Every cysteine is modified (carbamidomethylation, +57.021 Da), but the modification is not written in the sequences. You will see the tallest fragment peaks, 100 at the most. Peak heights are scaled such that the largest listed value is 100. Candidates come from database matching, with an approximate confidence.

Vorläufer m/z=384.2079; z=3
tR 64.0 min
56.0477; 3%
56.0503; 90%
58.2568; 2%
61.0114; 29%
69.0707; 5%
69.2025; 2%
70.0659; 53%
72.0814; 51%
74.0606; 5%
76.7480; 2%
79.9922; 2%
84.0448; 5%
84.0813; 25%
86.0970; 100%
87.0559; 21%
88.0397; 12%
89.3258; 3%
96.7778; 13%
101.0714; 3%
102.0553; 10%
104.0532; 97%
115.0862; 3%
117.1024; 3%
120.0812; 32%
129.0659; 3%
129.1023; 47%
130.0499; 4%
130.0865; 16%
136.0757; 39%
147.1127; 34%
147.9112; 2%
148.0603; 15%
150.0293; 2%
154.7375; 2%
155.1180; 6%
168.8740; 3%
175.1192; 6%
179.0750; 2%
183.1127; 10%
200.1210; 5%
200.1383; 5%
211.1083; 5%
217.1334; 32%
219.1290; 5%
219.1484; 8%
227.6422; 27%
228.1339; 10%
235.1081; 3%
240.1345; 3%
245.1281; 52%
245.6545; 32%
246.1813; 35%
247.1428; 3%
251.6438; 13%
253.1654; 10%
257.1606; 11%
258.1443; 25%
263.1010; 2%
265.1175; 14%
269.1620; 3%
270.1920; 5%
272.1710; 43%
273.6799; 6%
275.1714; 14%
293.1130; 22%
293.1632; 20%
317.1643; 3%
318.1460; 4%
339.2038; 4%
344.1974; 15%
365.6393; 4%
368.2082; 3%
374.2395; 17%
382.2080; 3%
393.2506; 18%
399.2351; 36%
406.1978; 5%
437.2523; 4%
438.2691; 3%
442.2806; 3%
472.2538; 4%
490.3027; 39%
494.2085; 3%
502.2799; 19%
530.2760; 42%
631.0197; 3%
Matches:
1. LREMMPFVK: 0.99
Mods: none; Formula: C52H87N13O12S2; Monoisotopic mass: 1149.6039 Da; Share of listed intensity explained: 59%; Bond coverage: 7 of 8; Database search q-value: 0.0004; Precursor neutral mass: 1149.602 Da
Marked peaks:
147.1127 y(1) +K
74.0606 y(1)++
246.1813 y(2) +V
393.2506 y(3) +F
490.3027 y(4) +P
245.6545 y(4)++
270.1920 b(2) +LR
399.2351 b(3) +E
200.1210 b(3)++
530.2760 b(4) +M
129.1023 y(1)-H2O
130.0865 y(1)-NH3
253.1654 b(2)-NH3
382.2080 b(3)-NH3
502.2799 a(4)
217.1334 internal PF-CO
219.1484 internal FV-CO
245.1281 internal PF
247.1428 internal FV
344.1974 internal PFV
70.0659 P immonium
72.0814 V immonium
84.0448 E-H2O immonium
84.0813 K-NH3 immonium
86.0970 L/I immonium
102.0553 E immonium
104.0532 M immonium
120.0812 F immonium

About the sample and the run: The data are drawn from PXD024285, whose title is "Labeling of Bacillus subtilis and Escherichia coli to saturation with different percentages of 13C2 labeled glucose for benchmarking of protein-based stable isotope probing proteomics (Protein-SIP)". The study covers Escherichia coli and Bacillus subtilis subsp. subtilis 6051-HGW. Conditions of this sample: strain: ATCC 6051; material: cells; medium: Bacillus minimal medium with glucose; treatment: glucose-2-13C labeling; dose: 0% 13C2 glucose (natural abundance). Proteins were digested with trypsin. Instrument: Q Exactive Plus, HCD.